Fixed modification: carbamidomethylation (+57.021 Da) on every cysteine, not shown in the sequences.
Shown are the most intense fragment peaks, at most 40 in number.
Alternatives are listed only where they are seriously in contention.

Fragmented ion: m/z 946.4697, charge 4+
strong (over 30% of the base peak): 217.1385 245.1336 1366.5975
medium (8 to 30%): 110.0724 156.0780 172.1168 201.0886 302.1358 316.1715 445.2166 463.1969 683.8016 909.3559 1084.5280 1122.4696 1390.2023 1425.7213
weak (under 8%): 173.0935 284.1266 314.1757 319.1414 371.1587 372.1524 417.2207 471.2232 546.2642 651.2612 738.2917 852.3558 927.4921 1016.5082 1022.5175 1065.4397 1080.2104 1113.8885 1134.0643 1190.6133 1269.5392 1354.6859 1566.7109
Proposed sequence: MIAETSSGGVAANDVIVHITLHSLPFGGVGNSGMGSYH (confident, 99%)
Chemical formula: C164H256N46O53S2 | Share of listed intensity explained: 88% | Protein's organism: Homo sapiens | Neutral mass: 3781.850 Da | Stretches of unproven order: M1-I2, S6-V10, N13-V15, H18-H22, S23-L24, G28-V29, G30-N31, G33-M34, G35-S36
Ions assigned: {"217.1385": "a2", "245.1336": "b2", "1366.5975": "y14", "683.8016": "y14(2+)", "316.1715": "b3", "909.3559": "y9", "156.0780": "y1", "201.0886": "internal AE", "1122.4696": "y12", "1425.7213": "y28(2+)", "110.0724": "immonium H", "445.2166": "b4", "302.1358": "internal AET", "1084.5280": "y21(2+)", "463.1969": "y4", "1390.2023": "y27(2+)", "738.2917": "y7", "651.2612": "y6", "1354.6859": "y26(2+)", "1134.0643": "y22(2+)", "284.1266": "internal AET-18", "1269.5392": "y13", "319.1414": "y2", "1190.6133": "y23(2+)", "546.2642": "b5", "417.2207": "a4", "1065.4397": "y11", "173.0935": "internal AE-28", "1566.7109": "y16", "314.1757": "internal IAE", "372.1524": "internal AAND"}

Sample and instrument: The sample material stems from Homo sapiens. Fragmentation mode: HCD.